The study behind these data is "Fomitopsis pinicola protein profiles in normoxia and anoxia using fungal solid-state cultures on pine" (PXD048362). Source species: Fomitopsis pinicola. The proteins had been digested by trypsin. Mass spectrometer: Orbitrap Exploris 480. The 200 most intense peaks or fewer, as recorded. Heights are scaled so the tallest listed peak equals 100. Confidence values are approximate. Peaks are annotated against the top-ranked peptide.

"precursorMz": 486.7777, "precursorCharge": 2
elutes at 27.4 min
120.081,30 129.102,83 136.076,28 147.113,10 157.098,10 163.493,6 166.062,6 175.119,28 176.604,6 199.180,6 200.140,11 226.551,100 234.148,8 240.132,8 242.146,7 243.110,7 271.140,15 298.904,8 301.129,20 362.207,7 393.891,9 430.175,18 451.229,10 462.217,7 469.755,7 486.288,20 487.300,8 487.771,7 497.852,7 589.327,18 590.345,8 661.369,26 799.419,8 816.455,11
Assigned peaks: 147.113 -> y1 +K; 234.148 -> y2 +S; 589.327 -> y6; 816.455 -> y8 +NL; 157.098 -> b2 +GV; 271.140 -> b3 +N; 799.419 -> y8-NH3; 129.102 -> a2; 243.110 -> int GQG
Best candidate: GVNLGQGISK, 99%
Calculated mass: 971.5400 Da
Share of listed intensity explained: 30%
Bond coverage: 5 of 9
From protein: Uncharacterized protein (FOMPIDRAFT_1051909, S8DZN0)
Residues whose order the peaks leave open: G1-V2, G5-I8